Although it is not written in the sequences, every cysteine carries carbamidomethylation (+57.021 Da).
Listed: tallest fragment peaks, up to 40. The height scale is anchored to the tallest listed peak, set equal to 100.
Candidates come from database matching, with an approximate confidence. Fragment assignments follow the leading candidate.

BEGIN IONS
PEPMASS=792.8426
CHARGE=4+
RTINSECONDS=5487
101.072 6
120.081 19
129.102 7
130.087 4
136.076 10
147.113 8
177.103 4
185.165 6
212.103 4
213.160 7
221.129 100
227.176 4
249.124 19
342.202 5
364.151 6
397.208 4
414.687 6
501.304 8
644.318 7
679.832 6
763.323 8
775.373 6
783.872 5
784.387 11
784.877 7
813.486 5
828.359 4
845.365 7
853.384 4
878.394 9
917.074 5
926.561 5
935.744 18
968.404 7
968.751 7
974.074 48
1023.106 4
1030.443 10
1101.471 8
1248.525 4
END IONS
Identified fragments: [(147.113, "y(1) +K"), (397.208, "y(3) +SY"), (828.359, "y(6) +CRD"), (414.687, "y(6)^2+"), (1030.443, "y(8) +SD"), (1101.471, "y(9) +A"), (1248.525, "y(10) +F"), (763.323, "y(12)^2+ +YN"), (845.365, "y(20)^3+"), (878.394, "y(21)^3+ +V"), (935.744, "y(23)^3+ +GD"), (974.074, "y(24)^3+ +D"), (1023.106, "y(25)^3+ +F"), (249.124, "b(2) +TF"), (364.151, "b(3) +D"), (129.102, "y(1)-H2O"), (130.087, "y(1)-NH3"), (221.129, "a(2)"), (120.081, "imm(F)"), (136.076, "imm(Y)")]
Best match: TFDGDVYRFPGLCDYNFASDCRDSYK
Certainty: 0.90
Modified residues: only the fixed ones | Elemental formula: C139H194N36O46S2 | Monoisotopic mass: 3167.3389 Da | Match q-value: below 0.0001 | Protein: Mucin-2 (Muc2, Q80Z19) | Species: Mus musculus | Observed mass: 3167.341 Da

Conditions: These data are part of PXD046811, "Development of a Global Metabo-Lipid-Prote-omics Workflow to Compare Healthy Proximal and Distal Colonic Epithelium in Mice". The sample originates from Mus musculus. Sample conditions: genotype: wild type; health: healthy. The protease used was trypsin. These are HCD spectra acquired on Q Exactive HF-X.